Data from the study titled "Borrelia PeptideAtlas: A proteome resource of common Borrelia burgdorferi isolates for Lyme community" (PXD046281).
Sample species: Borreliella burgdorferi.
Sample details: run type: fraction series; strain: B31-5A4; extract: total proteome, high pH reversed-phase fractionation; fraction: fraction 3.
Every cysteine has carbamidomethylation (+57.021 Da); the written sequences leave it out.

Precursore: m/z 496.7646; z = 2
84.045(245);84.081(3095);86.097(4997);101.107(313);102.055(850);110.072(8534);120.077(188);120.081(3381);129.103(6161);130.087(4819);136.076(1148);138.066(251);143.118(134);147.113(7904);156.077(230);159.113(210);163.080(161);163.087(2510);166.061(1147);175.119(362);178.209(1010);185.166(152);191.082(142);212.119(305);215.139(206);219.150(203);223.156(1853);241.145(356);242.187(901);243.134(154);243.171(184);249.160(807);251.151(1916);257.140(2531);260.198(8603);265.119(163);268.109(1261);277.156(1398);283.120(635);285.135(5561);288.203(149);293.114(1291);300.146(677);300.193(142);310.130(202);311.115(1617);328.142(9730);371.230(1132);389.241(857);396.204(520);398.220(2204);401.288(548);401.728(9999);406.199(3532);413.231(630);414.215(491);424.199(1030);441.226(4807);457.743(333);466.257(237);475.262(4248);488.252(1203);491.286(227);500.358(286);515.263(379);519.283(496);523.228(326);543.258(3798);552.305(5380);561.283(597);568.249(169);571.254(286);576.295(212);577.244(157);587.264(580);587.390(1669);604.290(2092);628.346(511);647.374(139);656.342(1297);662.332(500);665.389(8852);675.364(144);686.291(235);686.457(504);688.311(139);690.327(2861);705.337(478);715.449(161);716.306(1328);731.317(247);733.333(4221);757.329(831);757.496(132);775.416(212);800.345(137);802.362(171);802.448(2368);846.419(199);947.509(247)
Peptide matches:
* [Acetyl]-EVGLEYIK (moderate)
* [Acetyl]-EVGLYEIK (very low)
Annotation (top candidate):
147.113 y1
260.198 y2
552.305 y4
665.389 y5
328.142 b3
441.226 b4
733.333 b6
846.419 b7
129.103 y1-H2O
130.087 y1-NH3
242.187 y2-H2O
243.171 y2-NH3
647.374 y5-H2O
310.130 b3-H2O
243.134 a2
300.146 a3
705.337 a6
488.252 parent-NH3^2+
406.199 internal-LEY
519.283 internal-LEYI
84.045 Imm-E-H2O
84.081 Imm-K-NH3
86.097 Imm-L/I
101.107 Imm-K
102.055 Imm-E
136.076 Imm-Y